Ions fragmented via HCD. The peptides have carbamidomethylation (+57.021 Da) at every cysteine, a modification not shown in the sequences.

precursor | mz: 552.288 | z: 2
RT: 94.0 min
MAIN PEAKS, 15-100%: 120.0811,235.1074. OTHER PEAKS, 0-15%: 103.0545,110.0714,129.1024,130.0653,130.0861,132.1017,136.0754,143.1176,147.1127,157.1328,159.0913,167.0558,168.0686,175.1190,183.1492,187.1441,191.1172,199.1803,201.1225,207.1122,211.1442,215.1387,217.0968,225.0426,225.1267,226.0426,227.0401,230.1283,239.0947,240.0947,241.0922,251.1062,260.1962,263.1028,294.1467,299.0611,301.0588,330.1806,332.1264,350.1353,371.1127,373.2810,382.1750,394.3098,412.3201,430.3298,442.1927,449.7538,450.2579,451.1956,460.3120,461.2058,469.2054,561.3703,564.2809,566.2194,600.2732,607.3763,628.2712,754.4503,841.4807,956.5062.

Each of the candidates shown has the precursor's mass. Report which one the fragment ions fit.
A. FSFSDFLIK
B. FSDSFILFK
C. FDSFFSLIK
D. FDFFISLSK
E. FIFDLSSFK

The answer is C. Series b and y, matched ions: 7 for A, 5 for B, 10 for C, 4 for D and 2 for E.

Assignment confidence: high, 90%
Matched peaks: 147.1127: y(1), 260.1962: y(2), 373.2810: y(3), 460.3120: y(4), 607.3763: y(5), 754.4503: y(6), 841.4807: y(7), 956.5062: y(8), 263.1028: b(2), 350.1353: b(3), 129.1024: y(1)-H2O, 130.0861: y(1)-NH3, 332.1264: b(3)-H2O, 235.1074: a(2), 201.1225: int SL, 382.1750: int SFF, 469.2054: int SFFS, 120.0811: immonium F